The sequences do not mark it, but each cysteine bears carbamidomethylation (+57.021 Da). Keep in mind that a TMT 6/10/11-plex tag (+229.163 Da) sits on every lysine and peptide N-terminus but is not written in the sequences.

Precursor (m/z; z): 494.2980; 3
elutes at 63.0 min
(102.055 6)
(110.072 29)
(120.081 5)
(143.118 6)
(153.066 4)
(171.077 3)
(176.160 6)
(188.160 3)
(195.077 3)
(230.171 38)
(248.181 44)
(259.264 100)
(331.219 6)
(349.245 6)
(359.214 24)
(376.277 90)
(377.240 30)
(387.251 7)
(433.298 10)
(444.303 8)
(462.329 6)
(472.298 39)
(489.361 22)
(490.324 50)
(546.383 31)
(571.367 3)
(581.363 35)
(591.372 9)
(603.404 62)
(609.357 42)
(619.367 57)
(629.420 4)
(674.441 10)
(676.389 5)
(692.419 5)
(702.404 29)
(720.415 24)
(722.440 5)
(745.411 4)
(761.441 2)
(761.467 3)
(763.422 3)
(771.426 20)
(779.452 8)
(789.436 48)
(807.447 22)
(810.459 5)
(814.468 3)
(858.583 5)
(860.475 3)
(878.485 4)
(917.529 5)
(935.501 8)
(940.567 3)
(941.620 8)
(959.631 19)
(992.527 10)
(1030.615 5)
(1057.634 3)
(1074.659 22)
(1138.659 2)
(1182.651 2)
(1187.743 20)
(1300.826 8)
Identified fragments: 376.277 (y1 +K), 489.361 (y2 +L), 546.383 (y3 +G), 603.404 (y4 +G), 674.441 (y5 +A), 761.467 (y6 +S), 377.240 (b1 +F), 490.324 (b2 +L), 619.367 (b3 +E), 720.415 (b4 +T), 807.447 (b5 +S), 878.485 (b6 +A), 935.501 (b7 +G), 992.527 (b8 +G), 702.404 (b4-H2O), 789.436 (b5-H2O), 860.475 (b6-H2O), 349.245 (a1), 462.329 (a2), 591.372 (a3), 692.419 (a4), 779.452 (a5), 102.055 (Imm-E), 120.081 (Imm-F), 230.171 (cleaved tag)
Putative peptide: FLETSAGGLK [0.99]
Mods: only the fixed ones; Elemental formula: C62[13C]8H115N13[15N]2O19; Calculated mass: 1479.8703 Da; Precursor error: +1.3 ppm; Share of listed intensity explained: 53%; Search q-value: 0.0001; Protein match: DNA helicase IV (helD, O32215); Protein positions: 28-37; Taxon: Bacillus subtilis; Neutral mass: 1479.872 Da

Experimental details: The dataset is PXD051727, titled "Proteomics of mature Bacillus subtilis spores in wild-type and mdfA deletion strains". Source organism: Bacillus subtilis PY79. Sample conditions: strain: PY79; material: mature spores; extract: high pH reversed-phase peptide fraction; fraction: 6. Proteolytic enzyme: trypsin. Which instrument? Orbitrap Fusion.